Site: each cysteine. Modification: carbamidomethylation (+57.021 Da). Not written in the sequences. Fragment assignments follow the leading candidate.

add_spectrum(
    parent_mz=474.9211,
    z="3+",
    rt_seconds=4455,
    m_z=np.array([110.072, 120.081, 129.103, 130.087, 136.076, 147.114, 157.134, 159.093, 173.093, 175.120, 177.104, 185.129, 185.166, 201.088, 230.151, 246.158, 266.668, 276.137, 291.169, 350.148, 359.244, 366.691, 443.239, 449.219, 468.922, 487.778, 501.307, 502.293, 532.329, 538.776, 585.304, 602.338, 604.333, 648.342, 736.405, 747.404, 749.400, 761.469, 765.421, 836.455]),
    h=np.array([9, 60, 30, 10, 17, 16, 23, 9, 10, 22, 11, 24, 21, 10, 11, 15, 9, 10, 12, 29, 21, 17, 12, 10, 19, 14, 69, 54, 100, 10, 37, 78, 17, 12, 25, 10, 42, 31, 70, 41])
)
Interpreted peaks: 532.329 y4, 120.081 immonium F, 502.293 y9 2+, 761.469 y6, 175.120 y1, 468.922 p-H2O 3+, 604.333 y11 2+, 266.668 y4 2+
Sequence: QSGFGGQTKPIFR - fairly high
Modified residues: none | Elemental formula: C64H99N19O18 | Protein: Large ribosomal subunit protein eL42 (rpl-36A, P48166) | Protein positions: 46-58 | Organism: Caenorhabditis elegans | Order taken from the database: Q1-S2, G3-F4, G5-Q7, T8-K9, P10-F12

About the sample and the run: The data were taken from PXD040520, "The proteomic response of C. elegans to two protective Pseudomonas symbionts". The sample originates from Caenorhabditis elegans. The sample: material: whole body; genotype: wild type; treatment: Pseudomonas lurida MYb11; time: 12 h post L4 (young adult); medium: peptone-free medium plates. Protease for the digest: trypsin. The measurements used Orbitrap Fusion Lumos as the mass spectrometer and HCD for fragmentation.